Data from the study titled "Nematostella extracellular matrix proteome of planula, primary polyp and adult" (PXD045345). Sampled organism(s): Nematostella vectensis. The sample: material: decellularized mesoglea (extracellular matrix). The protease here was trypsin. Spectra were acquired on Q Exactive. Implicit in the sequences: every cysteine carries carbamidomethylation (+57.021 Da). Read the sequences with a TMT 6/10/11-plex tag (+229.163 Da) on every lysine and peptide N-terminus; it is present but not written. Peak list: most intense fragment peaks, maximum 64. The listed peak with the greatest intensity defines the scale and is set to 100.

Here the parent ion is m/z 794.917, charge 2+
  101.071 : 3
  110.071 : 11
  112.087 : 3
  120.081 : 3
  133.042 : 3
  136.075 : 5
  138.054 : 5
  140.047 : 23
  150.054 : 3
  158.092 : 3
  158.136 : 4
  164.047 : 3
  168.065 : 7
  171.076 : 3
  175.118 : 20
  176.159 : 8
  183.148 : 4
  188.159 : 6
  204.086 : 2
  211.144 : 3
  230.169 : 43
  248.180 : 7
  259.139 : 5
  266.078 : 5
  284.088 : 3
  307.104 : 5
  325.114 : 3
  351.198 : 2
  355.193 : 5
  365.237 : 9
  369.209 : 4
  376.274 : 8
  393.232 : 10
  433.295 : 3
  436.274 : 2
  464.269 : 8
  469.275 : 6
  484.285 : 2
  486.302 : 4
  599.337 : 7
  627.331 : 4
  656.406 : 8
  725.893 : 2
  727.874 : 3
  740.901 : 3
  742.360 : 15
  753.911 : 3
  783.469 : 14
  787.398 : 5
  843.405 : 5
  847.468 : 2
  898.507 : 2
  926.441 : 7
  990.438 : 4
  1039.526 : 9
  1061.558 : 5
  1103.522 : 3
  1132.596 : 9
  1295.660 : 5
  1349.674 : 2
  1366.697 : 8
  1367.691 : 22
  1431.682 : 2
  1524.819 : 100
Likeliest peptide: YAYDTM[Oxidation]LPITR (confidence 0.99)
Modified residues: oxidation on M6 | Matched intensity: 41% | Backbone bonds with an ion: 8 of 10 | From protein: Proteasome subunit alpha type (NEMVEDRAFT_v1g10968, A7SI51) | Organism: Nematostella vectensis | Precursor neutral mass: 1587.819 Da | Order taken from the database: P8-T10
Annotation:
230.169  intact tag
175.118  y1
742.360  b4
783.469  y7-CH4SO
393.232  b1
1039.526  b7-CH4SO
365.237  a1
1132.596  y10-CH4SO
464.269  b2
926.441  b6-CH4SO
599.337  a3
469.275  y4-NH3
136.075  imm(Y)
259.139  y2-NH3
843.405  b5
1061.558  y9-CH4SO
1295.660  b9-H2O
486.302  y4
990.438  b6
627.331  b3
112.087  imm(R-NH3)
158.092  y1-NH3
1103.522  b7
847.468  y7
436.274  a2